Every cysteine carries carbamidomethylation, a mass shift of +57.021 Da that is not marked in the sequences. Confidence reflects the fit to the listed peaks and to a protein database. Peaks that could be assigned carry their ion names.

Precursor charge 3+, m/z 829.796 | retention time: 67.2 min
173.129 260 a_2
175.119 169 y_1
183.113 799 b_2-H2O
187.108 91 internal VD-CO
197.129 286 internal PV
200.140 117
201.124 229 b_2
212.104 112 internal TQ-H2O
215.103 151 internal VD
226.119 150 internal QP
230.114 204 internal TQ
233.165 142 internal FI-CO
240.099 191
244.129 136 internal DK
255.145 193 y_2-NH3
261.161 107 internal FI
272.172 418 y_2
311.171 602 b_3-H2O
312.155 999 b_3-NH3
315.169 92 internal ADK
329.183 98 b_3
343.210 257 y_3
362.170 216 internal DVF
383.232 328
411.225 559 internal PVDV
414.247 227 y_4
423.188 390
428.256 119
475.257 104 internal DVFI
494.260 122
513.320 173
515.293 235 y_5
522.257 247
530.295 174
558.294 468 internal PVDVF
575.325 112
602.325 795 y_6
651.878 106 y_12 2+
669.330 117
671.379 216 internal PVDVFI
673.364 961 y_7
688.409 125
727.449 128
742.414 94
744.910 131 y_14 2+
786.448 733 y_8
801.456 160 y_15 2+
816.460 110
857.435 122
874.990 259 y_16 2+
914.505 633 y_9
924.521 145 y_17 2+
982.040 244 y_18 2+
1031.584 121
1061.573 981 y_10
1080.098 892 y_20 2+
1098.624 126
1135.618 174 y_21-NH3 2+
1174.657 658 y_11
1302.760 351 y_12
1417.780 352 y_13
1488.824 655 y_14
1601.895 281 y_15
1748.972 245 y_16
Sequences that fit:
* VTQPVDVFIADKLFQLASTAAPR (very high)
Calculated mass: 2486.3533 Da
From protein: 2-C-methyl-D-erythritol 4-phosphate cytidylyltransferase (ispD, A0ABY6I547)
Residues: 231-253
Precursor neutral mass: 2486.366 Da

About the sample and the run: Taxonomy: Streptomyces peucetius subsp. caesius. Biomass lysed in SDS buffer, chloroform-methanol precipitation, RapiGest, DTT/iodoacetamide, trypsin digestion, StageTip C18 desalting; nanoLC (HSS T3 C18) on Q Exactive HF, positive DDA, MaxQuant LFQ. Proteins were proteolysed with trypsin. Instrument used: Q Exactive HF. Fragmentation used: HCD.